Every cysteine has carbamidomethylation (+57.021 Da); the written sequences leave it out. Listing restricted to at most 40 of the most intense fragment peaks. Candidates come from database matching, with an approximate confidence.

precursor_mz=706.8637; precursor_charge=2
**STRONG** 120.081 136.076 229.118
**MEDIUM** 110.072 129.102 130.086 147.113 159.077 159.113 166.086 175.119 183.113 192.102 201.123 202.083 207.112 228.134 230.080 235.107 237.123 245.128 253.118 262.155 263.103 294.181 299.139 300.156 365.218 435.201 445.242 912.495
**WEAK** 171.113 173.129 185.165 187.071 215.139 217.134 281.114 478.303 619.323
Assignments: 147.113 y1 +K | 294.181 y2 +F | 365.218 y3 +A | 478.303 y4 +L | 912.495 y7 +PFW(kyn) | 229.118 b2 +LD | 300.156 b3 +A | 129.102 y1-H2O | 130.086 y1-NH3 | 201.123 a2 | 435.201 int PFW(kyn) | 619.323 int PFW(kyn)LA | 120.081 imm(F)
Leading candidate: LDASNPFW(kyn)LAFK [very likely]
Formula: C68H97N15O18; Precursor error: -0.5 ppm; Intensity explained: 48%; Bonds covered: 7 of 11; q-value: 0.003

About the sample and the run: The study's record names Spodoptera frugiperda and Trichoplusia ni. Experimental condition: strain: Sf21; material: cells; extract: tryptic peptides, high pH reversed-phase prefractionated; method: MaxQuant Andromeda peak list, HCD FTMS. The enzyme used for digestion was trypsin. Charge deconvolution was applied to those fragments whose charge was readable.